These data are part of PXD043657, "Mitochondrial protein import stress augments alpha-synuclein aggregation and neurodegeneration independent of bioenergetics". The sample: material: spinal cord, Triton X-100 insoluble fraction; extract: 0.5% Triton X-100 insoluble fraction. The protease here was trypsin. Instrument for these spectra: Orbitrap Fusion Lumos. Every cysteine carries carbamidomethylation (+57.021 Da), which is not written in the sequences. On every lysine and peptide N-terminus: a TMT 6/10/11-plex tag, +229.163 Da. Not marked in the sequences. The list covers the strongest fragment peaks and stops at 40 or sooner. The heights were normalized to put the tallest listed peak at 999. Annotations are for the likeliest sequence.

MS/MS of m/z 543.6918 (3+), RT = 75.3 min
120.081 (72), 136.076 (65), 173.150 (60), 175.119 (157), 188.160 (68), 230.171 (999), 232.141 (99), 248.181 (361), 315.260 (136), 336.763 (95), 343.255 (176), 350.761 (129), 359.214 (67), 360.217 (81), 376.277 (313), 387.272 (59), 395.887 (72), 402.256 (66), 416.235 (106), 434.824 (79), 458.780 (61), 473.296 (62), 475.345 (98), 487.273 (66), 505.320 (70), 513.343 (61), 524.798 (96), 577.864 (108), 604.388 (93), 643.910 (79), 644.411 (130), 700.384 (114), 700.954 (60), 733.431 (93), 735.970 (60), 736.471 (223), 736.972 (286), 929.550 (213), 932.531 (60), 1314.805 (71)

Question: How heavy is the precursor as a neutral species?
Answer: 1628.054 Da, where the mass equals 3 times (m/z − 1.00728).

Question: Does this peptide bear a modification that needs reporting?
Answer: No, nothing to report.

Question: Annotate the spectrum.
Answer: {"230.171": "whole tag", "315.260": "a1", "343.255": "b1", "350.761": "b2²⁺", "376.277": "y1", "475.345": "y2", "513.343": "b5²⁺", "577.864": "b6²⁺", "604.388": "y3", "643.910": "y7²⁺", "733.431": "y4", "929.550": "y6"}

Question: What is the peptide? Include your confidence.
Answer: IKPVEEVK [very strong, 99%]